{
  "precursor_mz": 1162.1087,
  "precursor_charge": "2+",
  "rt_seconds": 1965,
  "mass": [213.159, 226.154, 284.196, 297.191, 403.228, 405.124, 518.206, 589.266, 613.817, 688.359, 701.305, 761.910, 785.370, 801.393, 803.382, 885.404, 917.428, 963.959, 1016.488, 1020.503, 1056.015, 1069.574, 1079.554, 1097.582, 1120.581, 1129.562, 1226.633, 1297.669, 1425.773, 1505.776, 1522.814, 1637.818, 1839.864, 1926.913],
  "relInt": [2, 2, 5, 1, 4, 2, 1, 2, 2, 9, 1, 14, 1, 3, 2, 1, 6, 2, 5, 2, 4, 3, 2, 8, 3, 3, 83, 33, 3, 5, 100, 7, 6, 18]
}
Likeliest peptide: VIAISSDDPKAPLVNDVADVER 99%
Mods: none
Molecular formula: C100H167N27O36
Calculated monoisotopic mass: 2322.2067 Da
Backbone bonds with an ion: 14 of 21
Protein match: inorganic diphosphatase (PPAR00522_LOCUS8667, A0A7S0YIG5)
Precursor neutral mass: 2322.203 Da
Residues the ladder does not order: V1-I2, S5-D7, V17-D19, V20-R22
Peaks accounted for: [(403.23, "y3"), (688.36, "y6"), (803.38, "y7"), (917.43, "y8"), (1016.49, "y9"), (1129.56, "y10"), (1226.63, "y11"), (613.82, "y11^2+"), (1297.67, "y12"), (1425.77, "y13"), (1522.81, "y14"), (761.91, "y14^2+"), (1637.82, "y15"), (1926.91, "y18"), (963.96, "y18^2+"), (1020.50, "y19^2+"), (1056.02, "y20^2+"), (213.16, "b2"), (284.20, "b3"), (801.39, "b8"), (1097.58, "b11"), (785.37, "y7-18"), (1505.78, "y14-17"), (1079.55, "b11-18"), (226.15, "int(PK)"), (297.19, "int(PKA)"), (405.12, "int(SSDD)")]

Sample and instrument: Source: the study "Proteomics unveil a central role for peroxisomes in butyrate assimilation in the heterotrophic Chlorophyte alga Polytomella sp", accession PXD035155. Sample from Polytomella sp. SAG 198.80. Experimental condition: strain: SAG 198.80; material: cells; medium: HBP medium with butyrate (1 gC/L); time: exponential growth phase. Protease: trypsin. Data were collected on Q Exactive HF.